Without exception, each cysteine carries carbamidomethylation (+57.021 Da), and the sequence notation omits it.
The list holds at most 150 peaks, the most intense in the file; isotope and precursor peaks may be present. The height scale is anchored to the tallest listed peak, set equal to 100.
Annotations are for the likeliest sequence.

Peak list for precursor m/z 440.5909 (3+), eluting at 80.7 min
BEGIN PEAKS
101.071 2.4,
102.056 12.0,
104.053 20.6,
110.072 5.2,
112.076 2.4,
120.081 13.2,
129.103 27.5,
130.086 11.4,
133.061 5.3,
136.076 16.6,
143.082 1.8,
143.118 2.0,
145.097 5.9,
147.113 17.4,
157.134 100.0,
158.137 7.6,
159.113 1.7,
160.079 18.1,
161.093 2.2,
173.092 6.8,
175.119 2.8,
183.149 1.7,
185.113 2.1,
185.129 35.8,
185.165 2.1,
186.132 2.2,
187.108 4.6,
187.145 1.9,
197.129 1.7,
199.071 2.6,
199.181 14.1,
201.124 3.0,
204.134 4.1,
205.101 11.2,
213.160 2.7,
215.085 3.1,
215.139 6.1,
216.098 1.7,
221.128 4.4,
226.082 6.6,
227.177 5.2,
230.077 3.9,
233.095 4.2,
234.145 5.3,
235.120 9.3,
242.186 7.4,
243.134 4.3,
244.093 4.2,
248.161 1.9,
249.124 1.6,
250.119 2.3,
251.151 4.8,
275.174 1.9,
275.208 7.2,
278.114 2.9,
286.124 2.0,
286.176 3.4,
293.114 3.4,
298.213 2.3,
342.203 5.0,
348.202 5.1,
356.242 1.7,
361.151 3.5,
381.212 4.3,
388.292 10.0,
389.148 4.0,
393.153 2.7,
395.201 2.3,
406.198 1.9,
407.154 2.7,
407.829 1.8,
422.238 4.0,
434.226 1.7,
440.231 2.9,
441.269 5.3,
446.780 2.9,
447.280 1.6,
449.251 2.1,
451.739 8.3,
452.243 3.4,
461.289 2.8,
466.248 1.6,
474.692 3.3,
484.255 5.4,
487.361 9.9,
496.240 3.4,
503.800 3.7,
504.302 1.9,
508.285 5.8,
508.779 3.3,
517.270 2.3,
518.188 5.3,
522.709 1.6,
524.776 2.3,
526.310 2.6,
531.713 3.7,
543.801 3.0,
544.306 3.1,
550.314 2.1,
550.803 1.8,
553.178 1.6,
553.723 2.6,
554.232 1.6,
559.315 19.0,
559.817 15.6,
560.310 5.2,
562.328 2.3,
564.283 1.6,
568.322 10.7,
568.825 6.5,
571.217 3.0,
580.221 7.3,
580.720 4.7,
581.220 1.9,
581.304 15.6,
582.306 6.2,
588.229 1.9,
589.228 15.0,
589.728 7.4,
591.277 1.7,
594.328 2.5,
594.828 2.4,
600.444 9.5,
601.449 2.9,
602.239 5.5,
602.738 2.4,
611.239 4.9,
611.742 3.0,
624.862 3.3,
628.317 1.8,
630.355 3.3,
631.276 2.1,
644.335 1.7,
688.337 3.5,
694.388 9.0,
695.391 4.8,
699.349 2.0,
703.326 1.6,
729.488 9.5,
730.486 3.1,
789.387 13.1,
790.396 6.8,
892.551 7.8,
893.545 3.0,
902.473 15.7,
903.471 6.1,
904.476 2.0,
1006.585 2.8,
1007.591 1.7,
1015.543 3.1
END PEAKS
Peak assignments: 147.113: y1 +K; 275.208: y2 +K; 388.292: y3 +L; 487.361: y4 +V; 600.444: y5 +L; 729.488: y6 +E; 892.551: y7 +Y; 446.780: y7++; 1006.585: y8 +N; 503.800: y8++; 568.322: y9++ +E; 624.862: y10++ +I; 185.129: b2 +AI; 591.277: b5 +ENY; 129.103: y1-H2O; 130.086: y1-NH3; 356.242: y6-H2O++; 559.315: y9-H2O++; 157.134: a2; 286.176: a3; 342.203: int ELV; 389.148: int ENY-H2O; 406.198: int YEL; 407.154: int ENY; 102.056: imm. E; 136.076: imm. Y; 158.137: a2 M+1; 186.132: b2 M+1; 447.280: y7++ M+1; 504.302: y8++ M+1; 559.817: y9-H2O++ M+1; 568.825: y9++ M+1; 601.449: y5 M+1; 730.486: y6 M+1; 1007.591: y8 M+1
Peptide call: AIENYELVLKK
Probability: 99%
Mods: none; Calculated mass: 1318.7497 Da; Error: +0.9 ppm; Intensity explained: 43%; Bond coverage: 10 of 10; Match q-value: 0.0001; Protein match: RNA polymerase-associated protein CTR9 (CTR9, P89105); Measured neutral mass: 1318.751 Da

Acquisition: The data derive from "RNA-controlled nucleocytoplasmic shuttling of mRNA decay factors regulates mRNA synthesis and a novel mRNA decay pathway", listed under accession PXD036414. Species of origin: Saccharomyces cerevisiae. The sample: treatment: anti-FLAG pull-down (bait Xrn1-FLAG); extract: SDS-PAGE in-gel tryptic digest. Peptides were produced with trypsin as the protease. Spectra were acquired by HCD fragmentation; the instrument was Q Exactive.